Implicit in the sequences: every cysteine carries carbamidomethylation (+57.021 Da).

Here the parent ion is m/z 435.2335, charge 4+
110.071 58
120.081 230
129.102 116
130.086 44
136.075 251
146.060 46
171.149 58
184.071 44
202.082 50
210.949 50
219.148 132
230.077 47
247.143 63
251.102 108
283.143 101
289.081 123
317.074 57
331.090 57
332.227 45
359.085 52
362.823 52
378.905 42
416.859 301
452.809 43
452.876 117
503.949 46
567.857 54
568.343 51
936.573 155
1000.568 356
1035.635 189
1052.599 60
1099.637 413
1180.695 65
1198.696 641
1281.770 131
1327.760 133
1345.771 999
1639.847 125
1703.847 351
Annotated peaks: 332.227 -> y3, 1000.568 -> y8, 1099.637 -> y9, 1198.696 -> y10, 1345.771 -> y11, 230.077 -> b2, 129.102 -> y1-H2O, 130.086 -> y1-NH3, 936.573 -> y8-CH4SO, 1035.635 -> y9-CH4SO, 1281.770 -> y11-CH4SO, 202.082 -> a2, 219.148 -> int(FV-CO), 247.143 -> int(FV), 110.071 -> immonium H, 120.081 -> immonium F, 136.075 -> immonium Y
Matches:
  NDYFVVHM[+15.9949]KQKGKK (0.90)
Mods: oxidation on M8
Calculated mass: 1736.9032 Da
Precursor mass error: +1.0 ppm
Intensity explained: 65%
Cleavages seen: 6 of 13
Taxon: Homo sapiens
Precursor neutral mass: 1736.905 Da
Order not fixed by the main ion series: N1-D2, H7-K11, G12-K14

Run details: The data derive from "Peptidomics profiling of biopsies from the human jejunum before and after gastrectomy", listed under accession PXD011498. Material from Homo sapiens was analysed. These are peptides measured without any protease digest. Acquisition was done on Q Exactive.